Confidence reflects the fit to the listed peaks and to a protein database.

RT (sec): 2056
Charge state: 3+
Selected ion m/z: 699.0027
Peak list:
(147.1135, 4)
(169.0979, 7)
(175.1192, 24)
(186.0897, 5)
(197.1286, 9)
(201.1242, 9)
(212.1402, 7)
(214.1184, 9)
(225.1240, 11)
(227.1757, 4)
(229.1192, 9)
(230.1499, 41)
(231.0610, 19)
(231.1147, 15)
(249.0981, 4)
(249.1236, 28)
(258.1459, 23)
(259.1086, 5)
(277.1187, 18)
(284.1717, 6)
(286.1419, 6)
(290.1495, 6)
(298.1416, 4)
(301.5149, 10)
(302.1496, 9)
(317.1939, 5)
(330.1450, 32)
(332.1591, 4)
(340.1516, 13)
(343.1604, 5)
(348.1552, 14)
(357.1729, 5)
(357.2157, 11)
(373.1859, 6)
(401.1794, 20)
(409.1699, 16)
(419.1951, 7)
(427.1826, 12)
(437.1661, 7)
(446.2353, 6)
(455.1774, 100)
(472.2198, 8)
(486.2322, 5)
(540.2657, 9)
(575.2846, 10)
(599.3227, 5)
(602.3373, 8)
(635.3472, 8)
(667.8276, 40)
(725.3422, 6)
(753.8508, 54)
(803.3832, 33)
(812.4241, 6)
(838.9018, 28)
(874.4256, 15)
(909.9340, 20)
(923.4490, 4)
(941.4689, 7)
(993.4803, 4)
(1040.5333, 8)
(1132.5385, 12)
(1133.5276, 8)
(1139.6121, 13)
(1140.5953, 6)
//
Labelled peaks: y1 175.1192, y3 317.1939, y4 446.2353, y5 602.3373, y10^2 575.2846, y12^2 667.8276, y13^2 725.3422, y14^2 753.8508, y15^2 803.3832, y16^2 838.9018, y17^2 874.4256, y18^2 909.9340, b2 277.1187, b3 348.1552, b4 419.1951, y10-NH3 1132.5385, b2-H2O 259.1086, b3-H2O 330.1450, b4-H2O 401.1794, b5-H2O 472.2198, a2 249.1236, int PA 169.0979, int AAA 214.1184, int FAA 290.1495, int PAY 332.1591, int AVGD 343.1604, int TDR 373.1859
Rank 1: EFAAAVGDANPAYTDREAAR, 0.99
Mods: none; Elemental formula: C89H135N27O32; Monoisotopic mass: 2093.9766 Da; Error: +4.6 ppm; Matched intensity: 49%; Backbone bonds with an ion: 12 of 19; Observed mass: 2093.986 Da

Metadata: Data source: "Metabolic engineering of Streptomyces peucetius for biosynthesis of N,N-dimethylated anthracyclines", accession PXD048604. Organism(s): Streptomyces peucetius subsp. caesius. The proteins had been digested by trypsin. MS2 spectra: HCD, acquired on Q Exactive HF.